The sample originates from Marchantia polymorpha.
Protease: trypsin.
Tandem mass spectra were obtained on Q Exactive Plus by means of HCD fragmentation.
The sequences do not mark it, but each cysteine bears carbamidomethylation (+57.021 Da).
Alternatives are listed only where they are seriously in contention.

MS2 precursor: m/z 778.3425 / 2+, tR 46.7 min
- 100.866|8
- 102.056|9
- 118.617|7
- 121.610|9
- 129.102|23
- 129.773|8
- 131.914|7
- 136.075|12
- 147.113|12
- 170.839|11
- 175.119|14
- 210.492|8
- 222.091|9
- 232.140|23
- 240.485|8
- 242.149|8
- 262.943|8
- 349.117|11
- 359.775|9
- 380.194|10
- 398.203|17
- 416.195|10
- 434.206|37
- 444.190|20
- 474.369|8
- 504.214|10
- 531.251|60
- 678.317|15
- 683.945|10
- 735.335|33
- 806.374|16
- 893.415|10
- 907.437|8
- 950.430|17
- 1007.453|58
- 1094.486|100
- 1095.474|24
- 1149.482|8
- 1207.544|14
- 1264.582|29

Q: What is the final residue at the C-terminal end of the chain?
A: R, that is, arginine.

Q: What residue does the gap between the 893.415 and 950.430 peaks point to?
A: Observed 57.015, residue mass 57.021, matched to glycine (G).

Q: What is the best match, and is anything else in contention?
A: GSM[+15.9949]GLSGGSAGFPSDGR - very high, 99%

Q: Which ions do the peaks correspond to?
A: 175.119 y1 | 232.140 y2 | 349.117 b4 | 398.203 b5-CH4SO | 444.190 b5-H2O | 531.251 y5 | 678.317 y6 | 735.335 y7 | 806.374 y8 | 893.415 y9 | 950.430 y10 | 1007.453 y11 | 1094.486 y12 | 1264.582 y14

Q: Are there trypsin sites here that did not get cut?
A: None present.